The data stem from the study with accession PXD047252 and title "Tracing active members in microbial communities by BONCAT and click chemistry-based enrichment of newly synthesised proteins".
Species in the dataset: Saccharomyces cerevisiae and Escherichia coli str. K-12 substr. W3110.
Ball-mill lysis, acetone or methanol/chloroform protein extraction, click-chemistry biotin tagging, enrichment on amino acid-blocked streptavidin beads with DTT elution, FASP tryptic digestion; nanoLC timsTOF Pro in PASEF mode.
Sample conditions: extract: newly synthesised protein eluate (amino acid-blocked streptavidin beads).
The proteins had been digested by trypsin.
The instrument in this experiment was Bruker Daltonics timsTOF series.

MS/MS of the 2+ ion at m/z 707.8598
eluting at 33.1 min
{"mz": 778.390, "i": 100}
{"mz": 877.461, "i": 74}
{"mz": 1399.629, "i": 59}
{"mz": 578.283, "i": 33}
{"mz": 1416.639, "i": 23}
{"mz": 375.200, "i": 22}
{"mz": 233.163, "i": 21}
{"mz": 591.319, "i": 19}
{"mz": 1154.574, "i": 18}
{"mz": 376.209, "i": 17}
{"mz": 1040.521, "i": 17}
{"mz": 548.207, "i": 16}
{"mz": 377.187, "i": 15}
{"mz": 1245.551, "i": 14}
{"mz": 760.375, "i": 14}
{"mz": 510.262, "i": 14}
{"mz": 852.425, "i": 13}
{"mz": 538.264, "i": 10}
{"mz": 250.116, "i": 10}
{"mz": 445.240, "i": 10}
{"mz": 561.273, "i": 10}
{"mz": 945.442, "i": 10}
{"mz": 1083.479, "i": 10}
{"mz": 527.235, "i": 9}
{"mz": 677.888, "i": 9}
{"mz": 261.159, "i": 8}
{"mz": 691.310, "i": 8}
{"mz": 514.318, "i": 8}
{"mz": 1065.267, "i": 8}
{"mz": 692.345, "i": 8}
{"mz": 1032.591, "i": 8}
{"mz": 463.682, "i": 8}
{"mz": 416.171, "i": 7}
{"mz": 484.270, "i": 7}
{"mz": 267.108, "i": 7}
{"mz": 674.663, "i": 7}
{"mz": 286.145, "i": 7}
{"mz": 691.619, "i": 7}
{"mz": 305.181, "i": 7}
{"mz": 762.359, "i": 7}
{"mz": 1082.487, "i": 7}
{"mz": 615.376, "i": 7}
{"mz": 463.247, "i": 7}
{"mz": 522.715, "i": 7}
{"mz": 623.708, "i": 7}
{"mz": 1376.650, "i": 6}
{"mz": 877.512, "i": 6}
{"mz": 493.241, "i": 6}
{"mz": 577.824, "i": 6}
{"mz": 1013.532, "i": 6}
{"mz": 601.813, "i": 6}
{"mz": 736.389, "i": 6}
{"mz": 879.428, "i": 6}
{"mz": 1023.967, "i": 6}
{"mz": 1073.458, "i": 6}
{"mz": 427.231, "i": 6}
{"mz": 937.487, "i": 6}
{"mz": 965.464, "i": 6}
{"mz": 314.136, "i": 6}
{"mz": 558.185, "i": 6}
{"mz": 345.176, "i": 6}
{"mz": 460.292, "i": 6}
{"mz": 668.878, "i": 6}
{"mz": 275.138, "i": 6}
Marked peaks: [(463.247, "y4"), (578.283, "y5 +D"), (778.390, "y7 +SL"), (877.461, "y8 +V"), (1040.521, "y9 +Y"), (1154.574, "y10 +N"), (261.159, "b2 +FL"), (375.200, "b3 +N"), (538.264, "b4 +Y"), (345.176, "y3-NH3"), (445.240, "y4-H2O"), (760.375, "y7-H2O"), (233.163, "a2")]
Top candidate: FLNYVSLDTQSK
Reliability: 99%
Modifications: none
Chemical formula: C64H99N15O21
Calculated monoisotopic mass: 1413.7140 Da
Precursor mass error: -6.3 ppm
Cleavages seen: 6 of 11
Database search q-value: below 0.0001
Protein match: Peptidase T (pepT, P65804)
Location: 8-19
Organism: Escherichia coli
Neutral mass: 1413.705 Da
Order not shown by the fragments: F1-L2, S6-L7, T9-K12